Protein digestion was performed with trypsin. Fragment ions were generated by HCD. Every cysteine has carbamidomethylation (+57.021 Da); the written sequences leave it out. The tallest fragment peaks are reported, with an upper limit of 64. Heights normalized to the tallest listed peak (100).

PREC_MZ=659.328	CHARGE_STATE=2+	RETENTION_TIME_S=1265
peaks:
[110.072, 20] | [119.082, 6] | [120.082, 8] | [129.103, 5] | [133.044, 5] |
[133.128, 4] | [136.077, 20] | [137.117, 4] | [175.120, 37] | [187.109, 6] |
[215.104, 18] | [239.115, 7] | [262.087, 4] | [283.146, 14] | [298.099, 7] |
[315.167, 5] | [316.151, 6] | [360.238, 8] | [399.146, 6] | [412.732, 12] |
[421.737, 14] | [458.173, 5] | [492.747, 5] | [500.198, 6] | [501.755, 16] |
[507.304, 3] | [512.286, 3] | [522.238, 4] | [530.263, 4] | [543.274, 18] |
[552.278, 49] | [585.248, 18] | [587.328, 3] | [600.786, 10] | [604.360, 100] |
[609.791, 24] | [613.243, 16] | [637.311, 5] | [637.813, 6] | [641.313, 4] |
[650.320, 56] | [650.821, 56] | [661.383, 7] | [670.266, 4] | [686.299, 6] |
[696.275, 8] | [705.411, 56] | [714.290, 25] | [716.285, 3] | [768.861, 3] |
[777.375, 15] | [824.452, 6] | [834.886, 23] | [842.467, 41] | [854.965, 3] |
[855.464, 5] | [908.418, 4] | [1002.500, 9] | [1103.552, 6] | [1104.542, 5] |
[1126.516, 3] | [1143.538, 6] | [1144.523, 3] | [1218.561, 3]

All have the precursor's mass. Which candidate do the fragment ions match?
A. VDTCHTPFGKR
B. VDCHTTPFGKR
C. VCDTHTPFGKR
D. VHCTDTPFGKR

Answer: A

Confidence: 0.99
Interpreted peaks: 110.072 = imm. H | 120.082 = imm. F | 133.044 = imm. C(cam) | 175.120 = y1 | 187.109 = a2 | 215.104 = b2 | 239.115 = HT internal | 262.087 = TC internal | 298.099 = CH internal | 316.151 = b3 | 360.238 = y3 | 399.146 = TCH internal | 412.732 = y7-H2O^2 | 421.737 = y7^2 | 458.173 = b4-H2O | 492.747 = y8-H2O^2 | 500.198 = TCHT internal | 501.755 = y8^2 | 507.304 = y4 | 543.274 = y9-H2O^2 | 552.278 = y9^2 | 585.248 = a5 | 587.328 = y5-NH3 | 600.786 = y10-H2O^2 | 604.360 = y5 | 609.791 = y10^2 | 613.243 = b5 | 650.320 = precursor-H2O^2 | 650.821 = precursor-H2O^2 iso1 | 686.299 = a6 | 696.275 = b6-H2O | 705.411 = y6 | 714.290 = b6 | 824.452 = y7-H2O | 842.467 = y7 | 1002.500 = y8 | 1103.552 = y9 | 1143.538 = b10